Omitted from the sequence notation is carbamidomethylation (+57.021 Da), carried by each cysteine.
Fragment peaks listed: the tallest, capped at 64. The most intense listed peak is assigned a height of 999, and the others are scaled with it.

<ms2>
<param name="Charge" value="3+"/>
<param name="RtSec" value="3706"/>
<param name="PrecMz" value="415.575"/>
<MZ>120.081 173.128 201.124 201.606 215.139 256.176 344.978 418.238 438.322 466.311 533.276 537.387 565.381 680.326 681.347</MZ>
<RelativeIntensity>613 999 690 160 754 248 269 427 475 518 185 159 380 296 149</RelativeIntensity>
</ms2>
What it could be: {"RVPIVFDSGVR": "99%"}
Modifications: none; Calculated mass: 1243.7037 Da; Share of listed intensity explained: 42%; Backbone bonds with an ion: 4 of 10; Organism: Streptococcus pneumoniae
Marked peaks:
120.081 → b2-NH3++
256.176 → b2
418.238 → y4
466.311 → b4
537.387 → a5
565.381 → b5
680.326 → y6

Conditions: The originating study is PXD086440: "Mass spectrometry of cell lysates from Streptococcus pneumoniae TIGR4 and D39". Species in the dataset: Streptococcus pneumoniae TIGR4 and Streptococcus pneumoniae D39. The sample: strain: TIGR4; genotype: wild type; material: cell lysate; extract: size-exclusion fractions 4-5, >10 kDa, SDS-PAGE band. The proteins had been digested by trypsin. Note that the instrument was Q Exactive HF.